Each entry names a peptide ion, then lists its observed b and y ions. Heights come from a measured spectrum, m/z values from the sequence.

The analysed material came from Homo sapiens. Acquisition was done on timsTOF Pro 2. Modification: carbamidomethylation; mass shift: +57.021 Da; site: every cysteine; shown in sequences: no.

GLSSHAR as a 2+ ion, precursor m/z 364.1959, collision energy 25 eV
[
246.16 (Intensität 215) <y2+>
383.21 (Intensität 313) <y3+>
470.25 (Intensität 583) <y4+>
557.28 (Intensität 1000) <y5+>
670.36 (Intensität 135) <y6+>
]

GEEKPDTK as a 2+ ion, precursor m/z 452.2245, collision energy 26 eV
[
248.16 (Intensität 447) <y2+>
316.11 (Intensität 359) <b3+>
363.19 (Intensität 980) <y3+>
460.24 (Intensität 1000) <y4+>
541.26 (Intensität 320) <b5+>
588.34 (Intensität 796) <y5+>
656.29 (Intensität 359) <b6+>
717.38 (Intensität 524) <y6+>
757.34 (Intensität 476) <b7+>
]

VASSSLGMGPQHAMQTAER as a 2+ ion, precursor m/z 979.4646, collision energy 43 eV
[
375.20 (Intensität 746) <y3+>
432.21 (Intensität 200) <b5+>
476.25 (Intensität 600) <y4+>
545.29 (Intensität 854) <b6+>
602.31 (Intensität 509) <b7+>
604.30 (Intensität 400) <y5+>
735.35 (Intensität 1000) <y6+>
806.38 (Intensität 218) <y7+>
943.44 (Intensität 436) <y8+>
1168.55 (Intensität 182) <y10+>
1654.77 (Intensität 382) <b17+>
]

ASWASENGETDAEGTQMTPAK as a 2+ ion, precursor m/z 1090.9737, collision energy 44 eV
[
315.20 (Intensität 734) <y3+>
345.16 (Intensität 391) <b3+>
416.19 (Intensität 719) <b4+>
416.25 (Intensität 312) <y4+>
503.22 (Intensität 203) <b5+>
547.29 (Intensität 922) <y5+>
632.27 (Intensität 656) <b6+>
675.35 (Intensität 312) <y6+>
746.31 (Intensität 375) <b7+>
803.33 (Intensität 188) <b8+>
833.42 (Intensität 1000) <y8+>
932.37 (Intensität 156) <b9+>
962.46 (Intensität 516) <y9+>
1033.50 (Intensität 156) <y10+>
1148.53 (Intensität 453) <y11+>
1249.57 (Intensität 609) <y12+>
]

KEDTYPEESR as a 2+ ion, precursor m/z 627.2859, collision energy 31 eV
[
262.15 (Intensität 365) <y2+>
373.17 (Intensität 281) <b3+>
391.19 (Intensität 469) <y3+>
474.22 (Intensität 250) <b4+>
520.24 (Intensität 104) <y4+>
617.29 (Intensität 1000) <y5+>
637.28 (Intensität 333) <b5+>
734.34 (Intensität 365) <b6+>
780.35 (Intensität 677) <y6+>
881.40 (Intensität 490) <y7+>
992.42 (Intensität 229) <b8+>
996.43 (Intensität 500) <y8+>
1125.47 (Intensität 219) <y9+>
]

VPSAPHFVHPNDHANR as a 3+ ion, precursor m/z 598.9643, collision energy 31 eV
[
249.13 (Intensität 811) <y4++>
284.16 (Intensität 244) <b3+>
306.65 (Intensität 833) <y5++>
355.20 (Intensität 478) <b4+>
360.20 (Intensität 611) <y3+>
412.19 (Intensität 911) <y7++>
486.76 (Intensität 700) <b9++>
497.26 (Intensität 567) <y4+>
603.79 (Intensität 711) <y10++>
612.28 (Intensität 400) <y5+>
672.32 (Intensität 300) <y11++>
720.85 (Intensität 1000) <y12++>
726.33 (Intensität 122) <y6+>
736.38 (Intensität 133) <b7+>
756.37 (Intensität 767) <y13++>
799.88 (Intensität 833) <y14++>
823.38 (Intensität 767) <y7+>
848.41 (Intensität 489) <y15++>
960.44 (Intensität 122) <y8+>
972.51 (Intensität 111) <b9+>
]

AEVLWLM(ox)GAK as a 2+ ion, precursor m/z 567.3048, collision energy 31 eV
[
275.17 (Intensität 506) <y3+>
300.16 (Intensität 1000) <b3+>
413.24 (Intensität 414) <b4+>
422.21 (Intensität 149) <y4+>
535.29 (Intensität 644) <y5+>
721.37 (Intensität 724) <y6+>
834.45 (Intensität 874) <y7+>
933.52 (Intensität 874) <y8+>
987.50 (Intensität 126) <b9+>
]

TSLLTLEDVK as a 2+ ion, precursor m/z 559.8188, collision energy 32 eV
[
246.18 (Intensität 329) <y2+>
302.17 (Intensität 305) <b3+>
361.21 (Intensität 216) <y3+>
415.26 (Intensität 103) <b4+>
490.25 (Intensität 352) <y4+>
516.30 (Intensität 117) <b5+>
603.33 (Intensität 235) <y5+>
704.38 (Intensität 1000) <y6+>
817.47 (Intensität 530) <y7+>
930.55 (Intensität 465) <y8+>
1017.58 (Intensität 61) <y9+>
]

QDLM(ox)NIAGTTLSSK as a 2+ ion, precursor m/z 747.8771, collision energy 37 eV
[
234.14 (Intensität 193) <y2+>
244.09 (Intensität 565) <b2+>
321.18 (Intensität 242) <y3+>
357.18 (Intensität 251) <b3+>
434.26 (Intensität 193) <y4+>
504.21 (Intensität 251) <b4+>
535.31 (Intensität 285) <y5+>
618.26 (Intensität 111) <b5+>
636.36 (Intensität 208) <y6+>
693.38 (Intensität 1000) <y7+>
731.34 (Intensität 324) <b6+>
764.41 (Intensität 865) <y8+>
802.38 (Intensität 53) <b7+>
859.40 (Intensität 116) <b8+>
877.50 (Intensität 164) <y9+>
991.54 (Intensität 53) <y10+>
1138.58 (Intensität 53) <y11+>
]

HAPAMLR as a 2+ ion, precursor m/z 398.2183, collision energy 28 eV
[
209.10 (Intensität 74) <b2+>
288.20 (Intensität 25) <y2+>
377.19 (Intensität 61) <b4+>
419.24 (Intensität 35) <y3+>
490.28 (Intensität 71) <y4+>
508.23 (Intensität 42) <b5+>
587.33 (Intensität 1000) <y5+>
621.32 (Intensität 20) <b6+>
658.37 (Intensität 263) <y6+>
]

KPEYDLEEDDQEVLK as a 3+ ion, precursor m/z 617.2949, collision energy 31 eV
[
260.20 (Intensität 168) <y2+>
355.20 (Intensität 259) <b3+>
359.27 (Intensität 315) <y3+>
488.24 (Intensität 329) <y8++>
488.31 (Intensität 336) <y4+>
518.26 (Intensität 273) <b4+>
609.30 (Intensität 308) <y10++>
616.37 (Intensität 434) <y5+>
617.76 (Intensität 168) <b10++>
633.29 (Intensität 1000) <b5+>
731.39 (Intensität 531) <y6+>
746.31 (Intensität 77) <b12++>
746.37 (Intensität 399) <b6+>
846.42 (Intensität 245) <y7+>
875.41 (Intensität 399) <b7+>
975.46 (Intensität 329) <y8+>
1004.46 (Intensität 84) <b8+>
1104.51 (Intensität 70) <y9+>
]

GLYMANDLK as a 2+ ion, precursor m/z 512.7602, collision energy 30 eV
[
260.20 (Intensität 275) <y2+>
334.18 (Intensität 371) <b3+>
375.22 (Intensität 163) <y3+>
489.27 (Intensität 157) <y4+>
560.30 (Intensität 1000) <y5+>
691.34 (Intensität 859) <y6+>
854.41 (Intensität 202) <y7+>
]

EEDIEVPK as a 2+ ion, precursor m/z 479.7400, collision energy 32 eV
[
244.17 (Intensität 1000) <y2+>
343.23 (Intensität 290) <y3+>
374.12 (Intensität 523) <b3+>
472.28 (Intensität 654) <y4+>
487.20 (Intensität 570) <b4+>
585.36 (Intensität 439) <y5+>
700.39 (Intensität 682) <y6+>
829.43 (Intensität 262) <y7+>
]

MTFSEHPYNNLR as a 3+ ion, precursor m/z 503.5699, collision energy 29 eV
[
233.10 (Intensität 164) <b2+>
340.18 (Intensität 161) <y5++>
380.16 (Intensität 97) <b3+>
388.71 (Intensität 221) <y6++>
402.25 (Intensität 148) <y3+>
457.24 (Intensität 255) <y7++>
467.20 (Intensität 81) <b4+>
516.29 (Intensität 188) <y4+>
521.76 (Intensität 161) <y8++>
565.27 (Intensität 342) <y9++>
596.24 (Intensität 34) <b5+>
638.81 (Intensität 131) <y10++>
679.35 (Intensität 275) <y5+>
689.33 (Intensität 446) <y11++>
776.40 (Intensität 1000) <y6+>
913.46 (Intensität 134) <y7+>
]